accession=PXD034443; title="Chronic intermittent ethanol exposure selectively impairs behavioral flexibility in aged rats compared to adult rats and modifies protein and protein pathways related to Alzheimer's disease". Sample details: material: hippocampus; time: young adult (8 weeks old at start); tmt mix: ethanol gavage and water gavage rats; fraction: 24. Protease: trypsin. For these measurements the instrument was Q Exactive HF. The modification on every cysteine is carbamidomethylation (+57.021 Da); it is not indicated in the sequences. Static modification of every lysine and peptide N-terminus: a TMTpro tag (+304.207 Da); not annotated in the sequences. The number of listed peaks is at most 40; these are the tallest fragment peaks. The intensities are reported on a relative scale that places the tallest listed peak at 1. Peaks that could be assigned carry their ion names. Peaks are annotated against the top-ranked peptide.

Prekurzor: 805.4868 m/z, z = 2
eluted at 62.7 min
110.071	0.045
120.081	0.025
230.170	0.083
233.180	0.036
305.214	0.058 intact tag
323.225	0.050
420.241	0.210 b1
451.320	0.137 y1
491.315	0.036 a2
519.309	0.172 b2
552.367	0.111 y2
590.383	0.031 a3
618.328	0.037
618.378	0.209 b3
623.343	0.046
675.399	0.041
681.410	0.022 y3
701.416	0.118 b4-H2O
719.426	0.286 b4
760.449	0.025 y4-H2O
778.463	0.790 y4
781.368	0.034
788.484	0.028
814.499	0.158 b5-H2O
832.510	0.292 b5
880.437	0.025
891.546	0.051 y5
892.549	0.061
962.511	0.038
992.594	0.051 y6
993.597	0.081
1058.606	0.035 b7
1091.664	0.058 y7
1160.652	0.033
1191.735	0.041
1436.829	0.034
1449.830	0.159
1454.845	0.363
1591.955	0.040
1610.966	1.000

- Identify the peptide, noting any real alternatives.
  DVVTLPETK (prob. 99%)

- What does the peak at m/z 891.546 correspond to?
  m/z 891.546, ion y5, the last 5 residues (LPETK), charge 1+.

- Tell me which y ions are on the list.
  y1, y2, y3, y4, y5, y6 and y7.

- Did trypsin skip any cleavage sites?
  None present.

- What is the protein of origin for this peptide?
  Microtubule-associated protein 4 (Map4, Q5M7W5), residues 490 to 498.